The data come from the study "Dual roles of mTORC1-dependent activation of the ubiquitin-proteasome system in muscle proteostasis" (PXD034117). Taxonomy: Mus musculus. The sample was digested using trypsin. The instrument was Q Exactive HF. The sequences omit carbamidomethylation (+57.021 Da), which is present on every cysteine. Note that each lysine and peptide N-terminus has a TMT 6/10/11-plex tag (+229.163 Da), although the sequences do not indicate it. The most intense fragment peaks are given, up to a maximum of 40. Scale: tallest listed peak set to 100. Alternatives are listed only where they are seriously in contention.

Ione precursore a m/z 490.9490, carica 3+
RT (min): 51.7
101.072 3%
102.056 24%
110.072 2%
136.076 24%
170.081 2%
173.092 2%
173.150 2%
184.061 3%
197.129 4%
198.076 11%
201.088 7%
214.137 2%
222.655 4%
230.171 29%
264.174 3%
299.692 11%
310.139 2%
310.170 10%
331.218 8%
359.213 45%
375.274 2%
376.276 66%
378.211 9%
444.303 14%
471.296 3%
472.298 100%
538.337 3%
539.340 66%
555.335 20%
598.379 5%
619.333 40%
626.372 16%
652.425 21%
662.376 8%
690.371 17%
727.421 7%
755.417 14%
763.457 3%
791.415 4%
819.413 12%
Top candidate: EIM[Oxidation]AEIYK 99%
Modifications: oxidation on M3; Chemical formula: C61[13C]8H113N11[15N]2O19S; Theoretical neutral mass: 1469.8205 Da; Cleavages seen: 7 of 7; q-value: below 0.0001; Protein: Cathepsin B (Ctsb, P10605); Protein positions: 238-245; Precursor neutral mass: 1469.825 Da
Ions assigned:
376.276,y(1) +K
539.340,y(2) +Y
652.425,y(3) +I
359.213,b(1) +E
472.298,b(2) +I
619.333,b(3) +M[Oxidation]
690.371,b(4) +A
819.413,b(5) +E
763.457,y(4)-H2O
555.335,b(3)-CH4SO
626.372,b(4)-CH4SO
755.417,b(5)-CH4SO
331.218,a(1)
444.303,a(2)
662.376,a(4)
791.415,a(5)
173.092,int(AE-CO)
201.088,int(AE)
102.056,Imm-E
136.076,Imm-Y
230.171,intact tag